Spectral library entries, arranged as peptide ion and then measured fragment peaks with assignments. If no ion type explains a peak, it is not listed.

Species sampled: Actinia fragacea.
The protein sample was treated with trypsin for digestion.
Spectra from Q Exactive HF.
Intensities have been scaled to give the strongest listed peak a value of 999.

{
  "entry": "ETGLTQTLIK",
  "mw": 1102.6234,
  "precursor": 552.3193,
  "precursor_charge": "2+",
  "peak_mz": [101.071,102.055,129.102,130.086,147.112,203.102,213.086,231.097,260.196,270.108,288.118,313.150,331.160,373.279,444.243,474.327,484.238,585.359,602.387,703.432,816.512,873.537],
  "height": [112,200,387,327,718,281,249,99,358,117,136,126,156,107,149,264,152,91,245,999,94,436],
  "label": ["immonium Q","a1","y1-18","y1-17","y1","a2","b2-18","b2","y2","b3-18","b3","internal TQT-18","internal TQT","y3","internal LTQT","y4","b5-18","y5-17","y5","y6","y7","y8"]
}
How sure: confident

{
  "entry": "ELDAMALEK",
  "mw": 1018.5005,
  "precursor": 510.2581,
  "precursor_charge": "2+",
  "peak_mz": [102.055,104.053,129.102,130.086,147.112,157.133,159.076,185.128,187.071,203.084,215.138,225.123,243.133,258.144,274.120,276.155,318.110,340.149,389.147,389.238,411.186,460.276,591.315,662.352,777.379],
  "height": [214,149,349,215,431,131,190,205,101,111,999,401,150,345,134,376,149,525,271,336,320,666,561,337,729],
  "label": ["a1","immonium M","y1-18","y1-17","y1","internal AL-28","internal DA-28","internal AL","internal DA","internal AM","a2","b2-18","b2","y2-18","internal AMA","y2","internal DAM","b3-18","internal DAMA","y3","b4-18","y4","y5","y6","y7"]
}
How sure: confident

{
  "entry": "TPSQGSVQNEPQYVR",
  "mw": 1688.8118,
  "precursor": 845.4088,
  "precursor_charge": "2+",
  "peak_mz": [101.071,136.076,171.112,175.118,199.107,216.098,268.128,274.188,286.140,386.201,396.188,414.197,437.251,540.241,558.252,639.312,657.318,662.359,786.369,791.401,794.886,836.405,836.895,905.443,1016.475,1033.500,1132.571,1219.598,1276.620,1404.685,1491.707],
  "height": [98,80,309,370,286,160,128,145,101,103,119,177,146,109,100,135,105,999,134,245,298,146,213,414,125,582,409,265,934,181,395],
  "label": ["immonium Q","immonium Y","a2","y1","b2","internal SQ","b3-18","y2","b3","a4","b4-18","b4","y3","b6-18","b6","b7-18","b7","y5","y14-17^2","y6","y14^2","prec-18^2","prec-17^2","y7","y8-17","y8","y9","y10","y11","y12","y13"]
}
How sure: fairly confident

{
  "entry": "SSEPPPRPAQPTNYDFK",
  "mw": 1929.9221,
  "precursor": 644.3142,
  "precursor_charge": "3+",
  "peak_mz": [101.071,102.055,120.081,129.102,130.086,136.075,147.076,147.112,157.060,175.071,209.091,227.102,286.101,294.180,327.166,543.276,543.611,572.269,591.238,647.359,717.359,757.375,765.885,805.902,814.411,869.930,884.410,1180.557],
  "height": [124,528,176,420,134,163,210,291,434,186,177,95,388,574,67,350,440,86,89,121,415,126,999,184,978,96,319,71],
  "label": ["immonium Q","immonium E","immonium F","y1-18","y1-17","immonium Y","a2","y1","b2-18","b2","internal EP-18","internal EP","b3-18","y2","internal QPT","y14^3","y14^3 isotope","y4","internal PTNYD","internal PPRPAQ","y12^2","y13-17^2","y13^2","y14-17^2","y14^2","y15-18^2","y7","y10"]
}
How sure: confident

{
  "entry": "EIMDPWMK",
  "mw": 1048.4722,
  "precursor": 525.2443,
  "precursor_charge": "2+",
  "peak_mz": [102.055,104.053,129.102,130.086,147.112,159.091,215.138,225.122,243.133,278.152,281.145,356.162,399.164,415.178,464.231,530.203,561.284,676.310,807.349],
  "height": [130,601,207,129,223,137,659,60,105,247,46,71,76,83,127,69,999,186,214],
  "label": ["a1","immonium M","y1-18","y1-17","y1","immonium W","a2","b2-18","b2","y2","y4^2","b3-18","internal DPW","internal PWM","y3","internal MDPW","y4","y5","y6"]
}
How sure: confident

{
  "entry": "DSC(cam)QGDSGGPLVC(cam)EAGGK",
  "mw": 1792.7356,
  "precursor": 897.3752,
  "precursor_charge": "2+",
  "peak_mz": [129.102,133.043,147.113,202.081,203.066,204.134,248.069,261.155,289.096,332.192,345.086,363.096,461.233,621.265,720.333,930.469,987.485,1044.511,1131.544,1246.568,1303.597,1414.620,1415.619],
  "height": [213,366,119,84,91,128,109,286,183,308,358,180,156,999,350,341,242,389,335,175,455,99,127],
  "label": ["y1-18","immonium C(cam)","y1","internal SGG","b2","y2","internal SC(cam)","y3","internal C(cam)Q","y4","b3-18","b3","y5","y6","y7","y9","y10","y11","y12","y13","y14","y15-17","y15-17 isotope"]
}
How sure: confident